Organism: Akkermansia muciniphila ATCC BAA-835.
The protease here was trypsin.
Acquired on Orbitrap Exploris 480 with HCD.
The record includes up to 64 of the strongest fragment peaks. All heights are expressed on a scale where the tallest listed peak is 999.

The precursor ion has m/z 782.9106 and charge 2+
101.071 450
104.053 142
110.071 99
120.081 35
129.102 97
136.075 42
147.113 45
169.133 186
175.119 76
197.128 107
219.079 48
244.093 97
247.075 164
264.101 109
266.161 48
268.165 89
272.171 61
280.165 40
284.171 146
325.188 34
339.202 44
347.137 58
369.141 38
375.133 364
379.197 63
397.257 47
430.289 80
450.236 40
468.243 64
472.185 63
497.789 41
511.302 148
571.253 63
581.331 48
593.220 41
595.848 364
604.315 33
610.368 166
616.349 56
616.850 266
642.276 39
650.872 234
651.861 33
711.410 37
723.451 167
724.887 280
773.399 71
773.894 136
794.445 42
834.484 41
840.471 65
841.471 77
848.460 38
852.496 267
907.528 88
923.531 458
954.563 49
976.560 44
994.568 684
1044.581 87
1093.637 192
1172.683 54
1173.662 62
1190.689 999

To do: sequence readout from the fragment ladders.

The 2+ precursor at m/z 782.9106 corresponds to a neutral mass of 1563.807 Da.

y ladder from the C-terminus, baseline water + proton = 19.018:
y1 147.113: +128.095 = K
y2 284.171: +137.058 = H
y3 397.257: +113.086 = L/I
y4 511.302: +114.045 = N
y5 610.368: +99.066 = V
y6 723.451: +113.083 = L/I
y7 852.496: +129.045 = E
y8 923.531: +71.035 = A
y9 994.568: +71.037 = A
y10 1093.637: +99.069 = V
y11 1190.689: +97.052 = P
The last y ion falls 374.12 short of MH+, which corresponds to an unassigned stretch

Reading from the N-terminal end, the b series starts at a proton (1.007):
b2 247.075: +246.068 = maybe D + M; order not shown
b3 375.133: +128.058 = Q
b4 472.185: +97.052 = P
b5 571.253: +99.068 = V

Together the steps give <gap 246.068>QPVAAELVNLHK, with each open stretch written as its mass. Mass does not tell L from I, so L stands for either.

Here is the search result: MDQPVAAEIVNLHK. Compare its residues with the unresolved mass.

The gap of 246.068 is MD, calculated 246.067.
Peptide mass: 1563.808 Da (calculated).

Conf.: 99%
Labelled peaks: 147.113 is y1, 284.171 is y2, 397.257 is y3, 511.302 is y4, 610.368 is y5, 723.451 is y6, 852.496 is y7, 923.531 is y8, 994.568 is y9, 497.789 is y9²⁺, 1093.637 is y10, 1190.689 is y11, 595.848 is y11²⁺, 247.075 is b2, 375.133 is b3, 472.185 is b4, 571.253 is b5, 129.102 is y1-H2O, 266.161 is y2-H2O, 834.484 is y7-H2O, 976.560 is y9-H2O, 1172.683 is y11-H2O, 1173.662 is y11-NH3, 650.872 is y12-H2O²⁺, 219.079 is a2, 347.137 is a3, 169.133 is PV-CO internal, 197.128 is PV internal, 244.093 is DQ internal, 268.165 is PVA internal, 325.188 is QPV internal, 339.202 is PVAA internal, 468.243 is PVAAE internal, 581.331 is PVAAEI internal, 101.071 is imm. Q, 104.053 is imm. M, 110.071 is imm. H